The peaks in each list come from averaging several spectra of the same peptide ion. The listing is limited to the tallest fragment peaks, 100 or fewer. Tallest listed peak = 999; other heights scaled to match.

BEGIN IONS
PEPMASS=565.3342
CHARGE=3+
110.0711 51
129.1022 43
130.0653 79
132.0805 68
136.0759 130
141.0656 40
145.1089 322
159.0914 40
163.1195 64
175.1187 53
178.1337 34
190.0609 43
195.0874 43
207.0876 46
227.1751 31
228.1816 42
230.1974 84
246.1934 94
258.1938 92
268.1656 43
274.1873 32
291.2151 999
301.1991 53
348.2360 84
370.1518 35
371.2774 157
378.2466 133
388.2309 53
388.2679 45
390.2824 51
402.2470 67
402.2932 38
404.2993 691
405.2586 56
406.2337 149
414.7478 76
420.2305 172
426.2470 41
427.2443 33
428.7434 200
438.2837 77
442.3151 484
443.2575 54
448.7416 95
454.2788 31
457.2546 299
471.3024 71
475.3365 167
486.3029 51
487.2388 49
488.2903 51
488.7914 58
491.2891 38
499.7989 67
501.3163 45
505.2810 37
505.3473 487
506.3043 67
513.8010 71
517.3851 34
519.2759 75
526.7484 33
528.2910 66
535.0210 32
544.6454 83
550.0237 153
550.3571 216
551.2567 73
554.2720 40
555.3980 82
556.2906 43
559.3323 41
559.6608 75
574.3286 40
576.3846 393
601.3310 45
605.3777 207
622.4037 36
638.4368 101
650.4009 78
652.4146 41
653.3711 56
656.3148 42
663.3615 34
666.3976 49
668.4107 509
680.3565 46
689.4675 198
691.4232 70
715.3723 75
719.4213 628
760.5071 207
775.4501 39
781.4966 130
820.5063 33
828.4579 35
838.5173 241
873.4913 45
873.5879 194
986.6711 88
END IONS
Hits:
#1 (+144.10)-LLAYNHGLYTLK(+144.10): 0.99
Modifications: an iTRAQ 4-plex tag on the N-terminus and an iTRAQ 4-plex tag on K12
Chemical formula: C75[13C]6H128N18[15N]2O19
Calculated mass: 1692.9807 Da
Share of listed intensity explained: 57%
Bond coverage: 11 of 11
Residues the ladder does not order: none
Matched peaks: y1 (291.2151); y2 (404.2993); y3 (505.3473); y4 (668.4107); y5 (781.4966); y6 (838.5173); y7^2+ (488.2903); b1 (258.1938); b2 (371.2774); b3 (442.3151); b4 (605.3777); b5 (719.4213); b6^2+ (428.7434); b7^2+ (457.2546); b8^2+ (513.8010); y1-17 (274.1873); y4-18 (650.4009); y6-18 (820.5063); b6-17^2+ (420.2305); b7-17^2+ (448.7416); b8-17^2+ (505.2810); a1 (230.1974); a5 (691.4232); prec-18^3+ (559.3323); prec-17^3+ (559.6608); internal-HG (195.0874); internal-LYTL (491.2891); immonium H (110.0711); immonium Y (136.0759); tag ion (145.1089); y7^2+ 13C (488.7914)

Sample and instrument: Source species: Plasmodium falciparum. Ion dissociation was performed by HCD.